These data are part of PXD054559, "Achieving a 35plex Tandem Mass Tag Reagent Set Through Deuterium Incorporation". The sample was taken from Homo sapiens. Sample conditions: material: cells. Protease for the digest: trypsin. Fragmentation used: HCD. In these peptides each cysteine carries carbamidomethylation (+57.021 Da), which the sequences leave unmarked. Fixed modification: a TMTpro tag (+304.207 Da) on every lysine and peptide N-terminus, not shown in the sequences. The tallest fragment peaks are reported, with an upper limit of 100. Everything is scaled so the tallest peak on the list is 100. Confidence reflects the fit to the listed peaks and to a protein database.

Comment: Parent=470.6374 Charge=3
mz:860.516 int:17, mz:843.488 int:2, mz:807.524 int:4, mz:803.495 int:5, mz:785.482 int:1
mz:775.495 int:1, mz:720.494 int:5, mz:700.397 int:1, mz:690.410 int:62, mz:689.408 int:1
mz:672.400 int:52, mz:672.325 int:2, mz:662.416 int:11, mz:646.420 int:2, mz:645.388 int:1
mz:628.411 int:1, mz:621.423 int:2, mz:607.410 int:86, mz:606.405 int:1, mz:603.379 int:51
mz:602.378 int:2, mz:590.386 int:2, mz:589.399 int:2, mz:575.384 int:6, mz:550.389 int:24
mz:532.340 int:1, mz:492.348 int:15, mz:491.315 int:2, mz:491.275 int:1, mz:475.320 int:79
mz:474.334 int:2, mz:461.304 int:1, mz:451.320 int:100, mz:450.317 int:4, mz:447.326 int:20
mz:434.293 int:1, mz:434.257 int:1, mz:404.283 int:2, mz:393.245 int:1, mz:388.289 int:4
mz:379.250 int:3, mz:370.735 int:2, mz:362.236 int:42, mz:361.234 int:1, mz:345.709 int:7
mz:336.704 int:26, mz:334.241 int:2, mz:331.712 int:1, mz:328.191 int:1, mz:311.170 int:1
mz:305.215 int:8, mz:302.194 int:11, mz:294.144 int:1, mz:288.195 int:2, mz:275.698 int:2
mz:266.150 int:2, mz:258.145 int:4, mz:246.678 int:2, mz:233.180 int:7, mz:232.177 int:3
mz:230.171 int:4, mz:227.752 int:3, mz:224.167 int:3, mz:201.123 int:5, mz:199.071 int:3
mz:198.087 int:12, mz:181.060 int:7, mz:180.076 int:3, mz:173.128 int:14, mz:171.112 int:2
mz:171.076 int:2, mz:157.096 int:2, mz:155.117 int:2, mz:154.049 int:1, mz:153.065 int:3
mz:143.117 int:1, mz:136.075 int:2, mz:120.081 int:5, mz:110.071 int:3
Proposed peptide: GIQSLGVK (very high)
PTMs: only the fixed ones | Elemental formula: C51[13C]14H114N12[15N]4O17 | Share of listed intensity explained: 78% | Observed mass: 1408.890 Da | Order not shown by the fragments: none
Peak identities:
* 451.320 = y(1)
* 550.389 = y(2)
* 275.698 = y(2)++
* 607.410 = y(3)
* 720.494 = y(4)
* 807.524 = y(5)
* 362.236 = b(1)
* 475.320 = b(2)
* 603.379 = b(3)
* 690.410 = b(4)
* 803.495 = b(5)
* 860.516 = b(6)
* 434.293 = y(1)-NH3
* 589.399 = y(3)-H2O
* 590.386 = y(3)-NH3
* 672.400 = b(4)-H2O
* 785.482 = b(5)-H2O
* 843.488 = b(6)-NH3
* 334.241 = a(1)
* 447.326 = a(2)
* 575.384 = a(3)
* 662.416 = a(4)
* 775.495 = a(5)
* 143.117 = int. LG-CO
* 157.096 = int. GV
* 171.112 = int. LG
* 173.128 = int. SL-CO
* 201.123 = int. SL
* 258.145 = int. SLG
* 305.215 = tag ion